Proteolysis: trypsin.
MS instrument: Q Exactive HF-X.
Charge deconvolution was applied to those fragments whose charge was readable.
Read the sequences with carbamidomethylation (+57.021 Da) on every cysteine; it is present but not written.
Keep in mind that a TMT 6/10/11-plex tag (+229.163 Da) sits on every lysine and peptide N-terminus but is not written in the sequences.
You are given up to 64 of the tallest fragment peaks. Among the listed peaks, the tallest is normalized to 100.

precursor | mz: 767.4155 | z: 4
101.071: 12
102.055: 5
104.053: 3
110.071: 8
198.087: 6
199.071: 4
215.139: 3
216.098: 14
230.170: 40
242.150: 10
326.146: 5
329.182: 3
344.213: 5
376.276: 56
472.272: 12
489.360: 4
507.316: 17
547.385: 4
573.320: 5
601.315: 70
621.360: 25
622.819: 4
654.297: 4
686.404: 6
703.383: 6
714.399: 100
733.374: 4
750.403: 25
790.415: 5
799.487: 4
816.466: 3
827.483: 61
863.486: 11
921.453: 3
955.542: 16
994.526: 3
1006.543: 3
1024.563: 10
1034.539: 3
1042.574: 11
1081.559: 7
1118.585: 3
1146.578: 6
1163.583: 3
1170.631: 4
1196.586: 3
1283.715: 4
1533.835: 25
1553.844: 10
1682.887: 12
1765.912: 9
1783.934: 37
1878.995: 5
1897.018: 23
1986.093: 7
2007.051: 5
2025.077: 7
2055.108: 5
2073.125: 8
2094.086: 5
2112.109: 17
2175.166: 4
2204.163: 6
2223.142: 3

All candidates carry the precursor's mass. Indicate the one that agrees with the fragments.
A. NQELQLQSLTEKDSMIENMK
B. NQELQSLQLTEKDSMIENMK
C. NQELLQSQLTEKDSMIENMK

Answer: C
Matched b and y ions per candidate: 23 for A, 23 for B and 26 for C.

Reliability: very high
Peak annotations: 101.071 is immonium Q, 102.055 is immonium E, 104.053 is immonium M, 198.087 is internal-QS-H2O, 215.139 is internal-LT, 216.098 is internal-QS, 230.170 is whole tag, 242.150 is internal-LQ, 329.182 is internal-LQS, 344.213 is b1, 376.276 is y1, 472.272 is b2, 507.316 is y2, 573.320 is a3, 601.315 is b3, 621.360 is y3, 686.404 is a4, 703.383 is internal-TEKD, 714.399 is b4, 733.374 is y4-NH3, 750.403 is y4, 799.487 is a5, 827.483 is b5, 863.486 is y5, 955.542 is b6, 994.526 is y6, 1024.563 is b7-H2O, 1042.574 is b7, 1081.559 is y7, 1170.631 is b8, 1196.586 is y8, 1283.715 is b9, 1533.835 is p++, 1553.844 is y9, 1682.887 is y10, 1765.912 is y11-H2O, 1783.934 is y11, 1878.995 is y12-H2O, 1897.018 is y12, 1986.093 is b13, 2007.051 is y13-H2O, 2025.077 is y13, 2055.108 is b14-H2O, 2073.125 is b14, 2094.086 is y14-H2O, 2112.109 is y14, 2204.163 is b15, 2223.142 is y15-NH3